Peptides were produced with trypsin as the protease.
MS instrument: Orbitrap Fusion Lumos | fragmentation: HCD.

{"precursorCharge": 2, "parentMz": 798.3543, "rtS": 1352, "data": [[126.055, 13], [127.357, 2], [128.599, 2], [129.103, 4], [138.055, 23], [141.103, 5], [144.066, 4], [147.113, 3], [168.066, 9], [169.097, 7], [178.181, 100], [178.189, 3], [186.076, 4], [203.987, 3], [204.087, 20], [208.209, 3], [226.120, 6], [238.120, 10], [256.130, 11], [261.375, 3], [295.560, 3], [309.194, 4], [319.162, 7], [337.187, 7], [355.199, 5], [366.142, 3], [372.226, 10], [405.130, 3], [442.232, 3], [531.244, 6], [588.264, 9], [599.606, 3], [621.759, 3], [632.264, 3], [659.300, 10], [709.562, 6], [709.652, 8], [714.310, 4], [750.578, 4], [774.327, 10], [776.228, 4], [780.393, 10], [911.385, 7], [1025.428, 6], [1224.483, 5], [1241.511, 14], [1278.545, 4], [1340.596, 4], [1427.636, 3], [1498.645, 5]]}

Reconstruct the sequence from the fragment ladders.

Given a precursor m/z of 798.3543 and a charge of 2+, the neutral mass equals 1594.694 Da.

From the C-terminus, the y series, with water plus one proton (19.018) as its origin:
y1 147.113: +128.095 = K
y3 319.162: +172.049 = a gap that could be D + G
y5 531.244: +212.082 = a gap that could be D + P
y6 588.264: +57.020 = G
y7 659.300: +71.036 = A
y8 774.327: +115.027 = D
y9 911.385: +137.058 = H
y10 1025.428: +114.043 = N
y12 1241.511: +216.083 = a gap that could be D + T, or E + S
y? 1498.645: +257.134 = a gap that could be A + W, or E + K, or R + T
Taking the last y ion from MH+ leaves 97.06 = P

b series, read from the N-terminus, starting from a proton (1.007):
b2 169.097: +168.090 = a gap that could be A + P
b3 256.130: +87.033 = S
b4 355.199: +99.069 = V
b5 442.232: +87.033 = S

The complement of y 1498.645 lies 71.03 from b 169.097: A
The complement of y 1025.428 lies 129.05 from b 442.232: E

Putting the steps together: PASVSENHDAG(212.082 Da)(172.049 Da)K. This is not a full sequence.

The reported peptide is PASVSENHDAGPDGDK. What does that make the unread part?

Gap 212.082 -> PD (212.080)
Gap 172.049 -> GD (172.048)
Peptide mass: 1594.686 Da (calculated).

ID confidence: very high
Peak assignments: y12 1241.51, b3 256.13, b3-H2O 238.12, y7 659.30, y8 774.33, y6 588.26, y3 319.16, y9 911.39, b2 169.10, b4-H2O 337.19, y5 531.24, y10 1025.43, int(AGP) 226.12, b4 355.20, a2 141.10, y15 1498.65, y12-NH3 1224.48, y1-H2O 129.10, y14^2+ 714.31, y1 147.11, b5 442.23